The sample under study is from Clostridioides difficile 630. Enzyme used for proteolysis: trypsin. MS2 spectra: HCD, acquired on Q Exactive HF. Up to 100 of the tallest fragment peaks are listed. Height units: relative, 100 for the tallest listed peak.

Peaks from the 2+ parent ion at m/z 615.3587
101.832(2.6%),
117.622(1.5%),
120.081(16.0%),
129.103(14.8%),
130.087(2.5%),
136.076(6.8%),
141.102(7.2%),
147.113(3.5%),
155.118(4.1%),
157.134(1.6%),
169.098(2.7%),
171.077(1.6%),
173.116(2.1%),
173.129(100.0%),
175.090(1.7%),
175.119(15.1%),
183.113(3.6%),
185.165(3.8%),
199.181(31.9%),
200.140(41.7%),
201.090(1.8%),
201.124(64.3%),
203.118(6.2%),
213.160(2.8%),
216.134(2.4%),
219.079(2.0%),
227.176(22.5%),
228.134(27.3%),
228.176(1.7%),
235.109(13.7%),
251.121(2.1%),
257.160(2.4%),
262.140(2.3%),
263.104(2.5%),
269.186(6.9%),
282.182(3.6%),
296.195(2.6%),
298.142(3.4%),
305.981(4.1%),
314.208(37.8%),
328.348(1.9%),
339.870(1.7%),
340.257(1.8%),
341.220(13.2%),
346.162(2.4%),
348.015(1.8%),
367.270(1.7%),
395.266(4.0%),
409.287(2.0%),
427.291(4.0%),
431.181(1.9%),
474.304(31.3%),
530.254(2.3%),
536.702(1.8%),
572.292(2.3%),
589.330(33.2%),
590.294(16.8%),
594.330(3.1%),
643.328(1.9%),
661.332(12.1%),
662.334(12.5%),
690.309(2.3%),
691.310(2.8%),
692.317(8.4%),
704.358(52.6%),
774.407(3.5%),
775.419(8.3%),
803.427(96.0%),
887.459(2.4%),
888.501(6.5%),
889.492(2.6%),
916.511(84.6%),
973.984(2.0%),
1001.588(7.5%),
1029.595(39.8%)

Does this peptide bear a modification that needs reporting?
The answer is no.

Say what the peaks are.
{"y1": 175.119, "y4": 474.304, "y5": 589.330, "y6": 704.358, "y7": 803.427, "y8": 916.511, "y9": 1029.595, "b2": 201.124, "b3": 314.208, "b4": 427.291, "y2-NH3": 257.160, "b2-H2O": 183.113, "b3-H2O": 296.195, "a2": 173.129, "internal-LV-CO": 185.165, "internal-II-CO": 199.181, "internal-LV": 213.160, "internal-II": 227.176, "internal-IIL": 340.257, "internal-DDSI": 431.181}

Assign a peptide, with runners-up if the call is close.
SIILVDDSIVR
Estimated confidence: very strong

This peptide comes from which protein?
Amidophosphoribosyltransferase (purF, Q18CV9), residues 342 to 352.

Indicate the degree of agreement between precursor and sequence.
A theoretical m/z of 615.3586 puts the error at +0.1 ppm.

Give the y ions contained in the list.
y1, y4, y5, y6, y7, y8 and y9.